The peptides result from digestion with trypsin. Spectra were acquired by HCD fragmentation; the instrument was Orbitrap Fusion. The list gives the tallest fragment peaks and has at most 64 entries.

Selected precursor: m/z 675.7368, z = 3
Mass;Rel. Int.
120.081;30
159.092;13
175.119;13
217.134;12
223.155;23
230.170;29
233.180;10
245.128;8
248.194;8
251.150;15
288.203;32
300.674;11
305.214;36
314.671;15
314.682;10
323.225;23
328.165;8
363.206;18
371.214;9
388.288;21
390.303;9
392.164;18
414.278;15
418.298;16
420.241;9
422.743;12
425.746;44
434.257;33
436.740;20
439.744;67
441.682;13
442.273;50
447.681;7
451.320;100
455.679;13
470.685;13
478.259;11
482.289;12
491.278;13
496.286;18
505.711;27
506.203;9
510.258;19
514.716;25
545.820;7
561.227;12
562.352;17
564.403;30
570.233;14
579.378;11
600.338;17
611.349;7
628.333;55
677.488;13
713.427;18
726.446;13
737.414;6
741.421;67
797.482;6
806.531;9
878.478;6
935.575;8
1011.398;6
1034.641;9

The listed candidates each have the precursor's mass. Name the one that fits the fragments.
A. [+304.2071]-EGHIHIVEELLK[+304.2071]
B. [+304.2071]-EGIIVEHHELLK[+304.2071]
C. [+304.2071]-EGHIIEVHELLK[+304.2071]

A ([+304.2071]-EGHIHIVEELLK[+304.2071]). Looking at matched b and y ions, we get 16 for A, 6 for B and 10 for C.

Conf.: almost certain, 99%
Fragment matches:
y1 451.320
b5^2 439.744
b4 741.421
b3 628.333
cleaved tag 305.214
b1 434.257
y2 564.403
a4 713.427
b6^2 496.286
a3 600.338
b3^2 314.671
y3 677.488
b2 491.278
b4^2 371.214
y6 1034.641
y4 806.531
y5 935.575
b7^2 545.820
b5 878.478